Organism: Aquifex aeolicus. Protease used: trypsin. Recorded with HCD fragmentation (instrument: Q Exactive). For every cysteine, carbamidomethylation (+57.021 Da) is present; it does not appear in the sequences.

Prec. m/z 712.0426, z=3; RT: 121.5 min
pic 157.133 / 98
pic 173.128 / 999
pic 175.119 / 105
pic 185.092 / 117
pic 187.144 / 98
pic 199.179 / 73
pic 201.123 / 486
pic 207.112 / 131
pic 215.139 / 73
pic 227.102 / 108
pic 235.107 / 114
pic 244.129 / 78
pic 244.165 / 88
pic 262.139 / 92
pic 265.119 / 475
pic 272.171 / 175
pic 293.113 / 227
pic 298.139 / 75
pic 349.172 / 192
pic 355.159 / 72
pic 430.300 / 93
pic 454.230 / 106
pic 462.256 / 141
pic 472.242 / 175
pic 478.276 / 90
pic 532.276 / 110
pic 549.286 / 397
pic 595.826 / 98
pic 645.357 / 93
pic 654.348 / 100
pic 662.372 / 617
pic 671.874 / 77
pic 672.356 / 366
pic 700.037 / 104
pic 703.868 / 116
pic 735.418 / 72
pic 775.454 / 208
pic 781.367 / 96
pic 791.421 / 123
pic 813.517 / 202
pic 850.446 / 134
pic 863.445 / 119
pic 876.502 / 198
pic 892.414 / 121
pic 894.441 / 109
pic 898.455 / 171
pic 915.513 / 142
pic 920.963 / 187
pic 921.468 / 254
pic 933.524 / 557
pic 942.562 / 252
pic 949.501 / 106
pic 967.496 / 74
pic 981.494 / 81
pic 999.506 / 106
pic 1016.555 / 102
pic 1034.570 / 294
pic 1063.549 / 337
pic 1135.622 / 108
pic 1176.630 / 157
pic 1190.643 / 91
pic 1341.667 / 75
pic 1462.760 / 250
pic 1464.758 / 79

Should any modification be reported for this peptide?
No reportable modification.

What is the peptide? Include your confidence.
* SLEDKVPETTTGTILSLSDK	secure, 99%

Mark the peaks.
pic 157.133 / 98 none
pic 173.128 / 999 a2
pic 175.119 / 105 none
pic 185.092 / 117 none
pic 187.144 / 98 int(TI-CO)
pic 199.179 / 73 none
pic 201.123 / 486 b2
pic 207.112 / 131 none
pic 215.139 / 73 int(TI)
pic 227.102 / 108 int(PE)
pic 235.107 / 114 none
pic 244.129 / 78 y2-H2O
pic 244.165 / 88 none
pic 262.139 / 92 y2
pic 265.119 / 475 none
pic 272.171 / 175 none
pic 293.113 / 227 none
pic 298.139 / 75 none
pic 349.172 / 192 y3
pic 355.159 / 72 none
pic 430.300 / 93 none
pic 454.230 / 106 none
pic 462.256 / 141 y4
pic 472.242 / 175 int(EDKV)
pic 478.276 / 90 none
pic 532.276 / 110 none
pic 549.286 / 397 y5
pic 595.826 / 98 none
pic 645.357 / 93 none
pic 654.348 / 100 b6-H2O
pic 662.372 / 617 y6
pic 671.874 / 77 none
pic 672.356 / 366 b6
pic 700.037 / 104 none
pic 703.868 / 116 none
pic 735.418 / 72 none
pic 775.454 / 208 y7
pic 781.367 / 96 none
pic 791.421 / 123 none
pic 813.517 / 202 none
pic 850.446 / 134 none
pic 863.445 / 119 none
pic 876.502 / 198 y8
pic 892.414 / 121 none
pic 894.441 / 109 none
pic 898.455 / 171 b8
pic 915.513 / 142 y9-H2O
pic 920.963 / 187 none
pic 921.468 / 254 none
pic 933.524 / 557 y9
pic 942.562 / 252 none
pic 949.501 / 106 none
pic 967.496 / 74 y18++
pic 981.494 / 81 b9-H2O
pic 999.506 / 106 b9
pic 1016.555 / 102 y10-H2O
pic 1034.570 / 294 y10
pic 1063.549 / 337 none
pic 1135.622 / 108 y11
pic 1176.630 / 157 none
pic 1190.643 / 91 none
pic 1341.667 / 75 none
pic 1462.760 / 250 y14
pic 1464.758 / 79 none

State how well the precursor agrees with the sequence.
The theoretical m/z is 712.0424, which gives an error of +0.3 ppm.

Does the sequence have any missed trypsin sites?
No cut occurred after K5, so the count is 1.

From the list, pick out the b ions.
b2, b6, b8 and b9.